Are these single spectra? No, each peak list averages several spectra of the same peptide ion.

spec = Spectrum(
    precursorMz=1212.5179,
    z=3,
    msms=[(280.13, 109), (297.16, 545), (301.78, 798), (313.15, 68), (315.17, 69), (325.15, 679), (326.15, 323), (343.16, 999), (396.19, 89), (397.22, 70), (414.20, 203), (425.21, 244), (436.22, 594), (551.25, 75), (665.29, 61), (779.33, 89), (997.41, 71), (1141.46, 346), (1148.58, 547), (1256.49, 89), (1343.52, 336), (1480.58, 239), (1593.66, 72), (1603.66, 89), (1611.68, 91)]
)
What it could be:
1. ENVAPNNVDNNGVNTGSGGTMLHSDGSSMNNDGMTK (good, 90%)
PTMs: none; Monoisotopic mass: 3634.5319 Da; Explained intensity: 68%; Taxon: Escherichia coli
Labelled peaks: 343.16 b3 | 325.15 b3-H2O | 436.22 y4 | 1141.46 y11 | 1343.52 y13 | 326.15 internal PNN | 425.21 internal PNNV | 1480.58 y14 | 414.20 b4 | 1611.68 y32^2+ | 779.33 y7 | 396.19 b4-H2O | 1256.49 y12 | 551.25 y5 | 1593.66 y15 | 997.41 y9 | 315.17 a3 | 665.29 y6

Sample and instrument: Sample species: Escherichia coli. Fragmentation was carried out by HCD.